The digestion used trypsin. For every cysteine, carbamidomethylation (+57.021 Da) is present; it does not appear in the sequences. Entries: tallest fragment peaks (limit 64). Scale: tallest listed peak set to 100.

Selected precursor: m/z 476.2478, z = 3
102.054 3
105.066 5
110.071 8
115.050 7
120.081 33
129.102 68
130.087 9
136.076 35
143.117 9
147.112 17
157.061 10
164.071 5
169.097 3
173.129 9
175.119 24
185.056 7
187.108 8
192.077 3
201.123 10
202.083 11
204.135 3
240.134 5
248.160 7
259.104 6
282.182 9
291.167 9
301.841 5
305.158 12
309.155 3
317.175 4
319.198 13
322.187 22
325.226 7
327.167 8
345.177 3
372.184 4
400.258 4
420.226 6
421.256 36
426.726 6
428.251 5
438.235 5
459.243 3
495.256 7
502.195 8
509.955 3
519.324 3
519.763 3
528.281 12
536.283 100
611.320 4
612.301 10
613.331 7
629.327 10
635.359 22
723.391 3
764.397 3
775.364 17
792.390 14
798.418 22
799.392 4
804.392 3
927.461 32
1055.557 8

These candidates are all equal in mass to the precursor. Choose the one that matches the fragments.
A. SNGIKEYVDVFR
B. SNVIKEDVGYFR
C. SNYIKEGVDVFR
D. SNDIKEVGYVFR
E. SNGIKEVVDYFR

A, that is, SNGIKEYVDVFR.

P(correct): 99%
Ions assigned:
m/z 102.054: Imm-E
m/z 120.081: Imm-F
m/z 136.076: Imm-Y
m/z 175.119: y1+
m/z 185.056: b2-NH3+
m/z 202.083: b2+
m/z 259.104: b3+
m/z 305.158: y2-NH3+
m/z 322.187: y2+
m/z 372.184: b4+
m/z 421.256: y3+
m/z 428.251: internal GIKE
m/z 519.763: y8-NH3++
m/z 528.281: y8++
m/z 536.283: y4+
m/z 611.320: b6-H2O+
m/z 612.301: b6-NH3+
m/z 613.331: y10++
m/z 629.327: b6+
m/z 635.359: y5+
m/z 764.397: a7+
m/z 775.364: b7-NH3+
m/z 792.390: b7+
m/z 798.418: y6+
m/z 927.461: y7+
m/z 1055.557: y8+